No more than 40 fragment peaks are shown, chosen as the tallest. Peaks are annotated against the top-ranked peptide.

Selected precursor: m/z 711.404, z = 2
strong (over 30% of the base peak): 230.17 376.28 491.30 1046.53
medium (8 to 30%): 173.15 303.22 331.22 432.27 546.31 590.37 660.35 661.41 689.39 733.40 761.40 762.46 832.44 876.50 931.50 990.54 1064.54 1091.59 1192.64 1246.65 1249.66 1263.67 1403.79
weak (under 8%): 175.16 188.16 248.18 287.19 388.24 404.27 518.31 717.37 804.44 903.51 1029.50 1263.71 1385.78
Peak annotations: y(1) 376.28 | y(2) 491.30 | y(3) 590.37 | y(4) 661.41 | y(5) 762.46 | y(6) 876.50 | y(7) 990.54 | y(8) 1091.59 | b(1) 331.22 | b(2) 432.27 | b(3) 546.31 | b(4) 660.35 | b(5) 761.40 | b(6) 832.44 | b(7) 931.50 | b(8) 1046.53 | b(8)-17 1029.50 | a(1) 303.22 | a(2) 404.27 | a(3) 518.31 | a(5) 733.40 | a(6) 804.44 | a(7) 903.51 | cleaved tag 230.17
Rank 1: [TMT6plex]-TTNNTAVDK[TMT6plex]
Confidence in the match: 99%
Next best: none
Molecular formula: C54[13C]8H106N14[15N]2O21; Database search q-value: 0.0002; Neutral mass: 1420.793 Da; Residues the ladder does not order: none

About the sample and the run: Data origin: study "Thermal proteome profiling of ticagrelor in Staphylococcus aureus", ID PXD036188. Species: Staphylococcus aureus. Cells or lysate treated with ticagrelor doses, heated across a temperature range; soluble protein collected, processed by modified SP3, trypsin-digested, TMT-labelled, analysed by shotgun LC-MS/MS on a Q Exactive Orbitrap. Sample details: tmt mix: ticagrelor doses and temperatures (2D thermal proteome profiling). enzyme=trypsin. The instrument used was Q Exactive.